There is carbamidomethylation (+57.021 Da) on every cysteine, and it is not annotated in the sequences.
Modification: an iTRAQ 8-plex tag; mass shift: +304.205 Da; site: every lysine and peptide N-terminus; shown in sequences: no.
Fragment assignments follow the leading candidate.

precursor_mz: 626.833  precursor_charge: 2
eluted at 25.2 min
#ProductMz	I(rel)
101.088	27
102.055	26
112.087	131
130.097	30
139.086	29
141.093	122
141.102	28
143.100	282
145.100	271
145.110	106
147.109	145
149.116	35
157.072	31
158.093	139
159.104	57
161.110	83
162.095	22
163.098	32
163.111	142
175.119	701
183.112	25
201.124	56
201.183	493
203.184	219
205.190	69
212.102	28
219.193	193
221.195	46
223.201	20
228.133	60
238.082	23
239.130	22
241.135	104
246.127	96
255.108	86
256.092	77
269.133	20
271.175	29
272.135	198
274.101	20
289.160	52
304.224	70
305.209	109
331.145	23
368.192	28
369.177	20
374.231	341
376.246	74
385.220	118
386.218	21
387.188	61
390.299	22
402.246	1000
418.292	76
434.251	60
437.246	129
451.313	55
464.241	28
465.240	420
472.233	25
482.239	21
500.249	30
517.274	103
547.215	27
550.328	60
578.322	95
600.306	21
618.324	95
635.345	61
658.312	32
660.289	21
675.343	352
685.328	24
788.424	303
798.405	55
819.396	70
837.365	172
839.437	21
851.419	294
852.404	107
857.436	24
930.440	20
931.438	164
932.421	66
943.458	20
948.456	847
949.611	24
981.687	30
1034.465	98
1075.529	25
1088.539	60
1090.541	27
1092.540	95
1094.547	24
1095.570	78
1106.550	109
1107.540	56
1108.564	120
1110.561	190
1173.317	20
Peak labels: 175.119 (y1), 289.160 (y2), 402.246 (y3), 517.274 (y4), 618.324 (y5), 675.343 (y6), 788.424 (y7), 465.240 (b1), 578.322 (b2), 635.345 (b3), 851.419 (b5), 158.093 (y1-NH3), 272.135 (y2-NH3), 385.220 (y3-NH3), 500.249 (y4-NH3), 600.306 (y5-H2O), 658.312 (y6-NH3), 437.246 (a1), 550.328 (a2), 256.092 (int. GTD-H2O), 274.101 (int. GTD), 387.188 (int. IGTD), 112.087 (R-NH3 immonium)
Candidates:
* CIGTDLNR	0.99
PTMs: only the fixed ones
Molecular formula: C44[13C]7H89N16[15N]O17S
Calculated monoisotopic mass: 1251.6548 Da
Explained intensity: 40%
Cleavages seen: 7 of 7
Observed mass: 1251.651 Da
Order not shown by the fragments: none

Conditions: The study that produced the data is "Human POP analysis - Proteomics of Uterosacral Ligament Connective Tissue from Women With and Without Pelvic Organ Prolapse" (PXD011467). Taxonomy: Homo sapiens. Sample conditions: material: uterosacral ligament connective tissue. Proteolysis: trypsin. Tandem mass spectra were obtained on Q Exactive.